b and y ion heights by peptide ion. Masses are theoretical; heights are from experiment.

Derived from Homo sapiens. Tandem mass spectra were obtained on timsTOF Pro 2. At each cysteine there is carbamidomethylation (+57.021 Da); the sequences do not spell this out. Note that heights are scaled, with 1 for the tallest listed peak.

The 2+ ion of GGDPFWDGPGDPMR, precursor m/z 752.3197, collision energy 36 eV
<pre>
403.212: 0.43 <y3>
474.198: 0.35 <b5>
518.239: 0.40 <y4>
575.261: 0.25 <y5>
660.278: 0.53 <b6>
672.313: 0.60 <y6>
729.335: 0.50 <y7>
775.305: 0.45 <b7>
832.326: 0.23 <b8>
844.362: 0.83 <y8>
1030.441: 1.00 <y9>
1101.427: 0.31 <b11>
1177.510: 0.18 <y10>
</pre>

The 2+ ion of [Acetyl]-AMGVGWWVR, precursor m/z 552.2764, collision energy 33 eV
<pre>
274.187: 0.79 <y2>
460.267: 0.74 <y3>
646.346: 1.00 <y4>
703.367: 0.59 <y5>
802.436: 0.63 <y6>
830.365: 0.54 <b7>
</pre>

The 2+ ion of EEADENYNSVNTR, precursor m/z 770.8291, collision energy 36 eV
<pre>
259.092: 0.74 <b2>
276.167: 0.59 <y2>
330.130: 0.32 <b3>
390.210: 0.82 <y3>
445.157: 0.51 <b4>
489.278: 0.97 <y4>
574.199: 0.21 <b5>
576.310: 0.36 <y5>
688.242: 0.24 <b6>
690.353: 1.00 <y6>
851.305: 0.37 <b7>
853.416: 0.40 <y7>
967.459: 0.30 <y8>
1052.380: 0.32 <b9>
1096.502: 0.25 <y9>
1151.449: 0.33 <b10>
1211.529: 0.24 <y10>
1265.492: 0.35 <b11>
1282.566: 0.38 <y11>
</pre>